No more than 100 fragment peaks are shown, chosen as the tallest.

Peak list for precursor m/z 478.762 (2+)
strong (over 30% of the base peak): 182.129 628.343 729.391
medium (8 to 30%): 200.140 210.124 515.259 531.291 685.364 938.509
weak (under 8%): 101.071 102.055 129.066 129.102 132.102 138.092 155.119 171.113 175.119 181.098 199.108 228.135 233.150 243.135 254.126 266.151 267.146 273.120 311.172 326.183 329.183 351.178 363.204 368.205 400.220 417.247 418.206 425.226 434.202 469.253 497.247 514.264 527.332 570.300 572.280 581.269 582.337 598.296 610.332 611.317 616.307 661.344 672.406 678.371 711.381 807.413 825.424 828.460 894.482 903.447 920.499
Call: QVTPNREL
Posterior probability: 99%
Mods: none; Molecular formula: C40H69N13O14; Protein's organism: Caenorhabditis elegans
Peak annotations: 101.071 a1, 102.055 E immonium, 132.102 y1, 171.113 int TP-CO, 181.098 int TP-H2O, 199.108 int TP, 200.140 a2, 210.124 b2-H2O, 228.135 b2, 243.135 y2-H2O, 266.151 y4 2+, 311.172 b3-H2O, 329.183 b3, 368.205 int PNR, 400.220 y3-NH3, 417.247 y3, 469.253 int TPNR, 497.247 int PNRE, 514.264 y4-NH3, 531.291 y4, 610.332 y5-H2O, 611.317 y5-NH3, 628.343 y5, 678.371 b6-H2O, 711.381 y6-H2O, 729.391 y6, 807.413 b7-H2O, 825.424 b7, 828.460 y7

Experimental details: The sample under study is from Caenorhabditis elegans. Proteins were cut into peptides with chymotrypsin.